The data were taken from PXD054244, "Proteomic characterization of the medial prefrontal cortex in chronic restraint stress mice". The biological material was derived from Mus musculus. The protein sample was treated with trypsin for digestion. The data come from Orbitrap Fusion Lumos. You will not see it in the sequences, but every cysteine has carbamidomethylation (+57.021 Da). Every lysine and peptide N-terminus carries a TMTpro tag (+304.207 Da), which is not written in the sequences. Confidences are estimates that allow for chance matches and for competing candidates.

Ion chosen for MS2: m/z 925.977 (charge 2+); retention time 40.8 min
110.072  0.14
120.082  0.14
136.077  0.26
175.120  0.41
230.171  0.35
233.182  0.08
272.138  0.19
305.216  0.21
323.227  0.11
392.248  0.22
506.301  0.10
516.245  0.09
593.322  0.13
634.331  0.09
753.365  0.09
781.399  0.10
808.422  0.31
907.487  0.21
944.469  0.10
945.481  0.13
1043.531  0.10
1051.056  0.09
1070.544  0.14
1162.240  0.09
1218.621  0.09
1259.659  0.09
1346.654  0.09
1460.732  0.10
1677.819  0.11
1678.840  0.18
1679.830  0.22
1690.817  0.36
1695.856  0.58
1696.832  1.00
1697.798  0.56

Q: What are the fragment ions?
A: y1 = 175.120; y5 = 634.331; y6 = 781.399; y7 = 944.469; y8 = 1043.531; b1 = 392.248; b4 = 593.322; b6 = 808.422; b7 = 907.487; b8 = 1070.544; y2-NH3 = 272.138; imm(F) = 120.082; imm(Y) = 136.077; whole tag = 305.216

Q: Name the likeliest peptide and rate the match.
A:
1. SGGSSQVYFMTLNR (99%)

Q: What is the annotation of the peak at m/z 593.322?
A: Peak m/z 593.322 -> b4: the first 4 residues (SGGS), charge 1+.

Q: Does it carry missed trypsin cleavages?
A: Missed sites: 0.